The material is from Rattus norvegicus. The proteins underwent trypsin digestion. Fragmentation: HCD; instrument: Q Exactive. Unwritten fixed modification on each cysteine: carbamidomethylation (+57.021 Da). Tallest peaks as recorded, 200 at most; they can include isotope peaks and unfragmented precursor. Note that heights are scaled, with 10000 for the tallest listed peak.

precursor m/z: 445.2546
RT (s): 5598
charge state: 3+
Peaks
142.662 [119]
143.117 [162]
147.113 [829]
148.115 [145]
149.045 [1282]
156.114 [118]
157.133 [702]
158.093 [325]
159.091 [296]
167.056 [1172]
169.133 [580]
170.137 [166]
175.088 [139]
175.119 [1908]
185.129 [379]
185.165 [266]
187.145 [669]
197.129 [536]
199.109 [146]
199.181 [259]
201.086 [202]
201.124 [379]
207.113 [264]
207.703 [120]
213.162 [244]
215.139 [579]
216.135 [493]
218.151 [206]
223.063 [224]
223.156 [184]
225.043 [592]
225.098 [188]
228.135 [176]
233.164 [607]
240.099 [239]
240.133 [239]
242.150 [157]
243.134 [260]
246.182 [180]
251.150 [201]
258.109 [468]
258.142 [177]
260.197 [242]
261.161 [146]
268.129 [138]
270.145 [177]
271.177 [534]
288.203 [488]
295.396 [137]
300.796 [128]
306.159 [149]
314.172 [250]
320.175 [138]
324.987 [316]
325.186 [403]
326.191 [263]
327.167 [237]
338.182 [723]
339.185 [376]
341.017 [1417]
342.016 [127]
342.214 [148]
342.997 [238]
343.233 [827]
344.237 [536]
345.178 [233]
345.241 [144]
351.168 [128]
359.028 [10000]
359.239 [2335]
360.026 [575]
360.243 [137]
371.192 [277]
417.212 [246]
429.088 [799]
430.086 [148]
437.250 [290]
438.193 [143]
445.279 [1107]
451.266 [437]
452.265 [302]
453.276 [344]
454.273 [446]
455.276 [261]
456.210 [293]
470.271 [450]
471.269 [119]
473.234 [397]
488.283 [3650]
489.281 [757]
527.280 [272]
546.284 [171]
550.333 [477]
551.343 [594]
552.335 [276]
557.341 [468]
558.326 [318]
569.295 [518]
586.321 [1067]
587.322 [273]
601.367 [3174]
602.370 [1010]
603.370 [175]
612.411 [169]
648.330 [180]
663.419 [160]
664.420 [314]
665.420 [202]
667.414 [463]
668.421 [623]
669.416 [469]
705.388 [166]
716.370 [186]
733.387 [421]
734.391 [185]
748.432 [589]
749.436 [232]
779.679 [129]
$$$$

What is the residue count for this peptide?
The peptide has 11 residues.

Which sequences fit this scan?
SKEQLFLEAIR
ID confidence: 99%

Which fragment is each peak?
175.119,y1+ +R
288.203,y2+ +I
359.239,y3+ +A
488.283,y4+ +E
601.367,y5+ +L
748.432,y6+ +F
216.135,b2+ +SK
345.178,b3+ +E
473.234,b4+ +Q
586.321,b5+ +L
733.387,b6+ +F
158.093,y1-NH3+
271.177,y2-NH3+
342.214,y3-NH3+
470.271,y4-H2O+
199.109,b2-NH3+
327.167,b3-H2O+
456.210,b4-NH3+
569.295,b5-NH3+
716.370,b6-NH3+
558.326,a5+
705.388,a6+
314.172,internal LEA
371.192,internal EQL
360.243,y3+ iso1
587.322,b5+ iso1
602.370,y5+ iso1
603.370,y5+ iso2
734.391,b6+ iso1
749.436,y6+ iso1
Probable second peptide in the scan: ISHLVLPVQPVK (3+, m/z 443.95): y1+ 147.113, b2+ 201.124, y2+ 246.182, b3+ 338.182, y3+ 343.233, b4+ 451.266, b5+ 550.333, b6+ 663.419, y6+ 667.414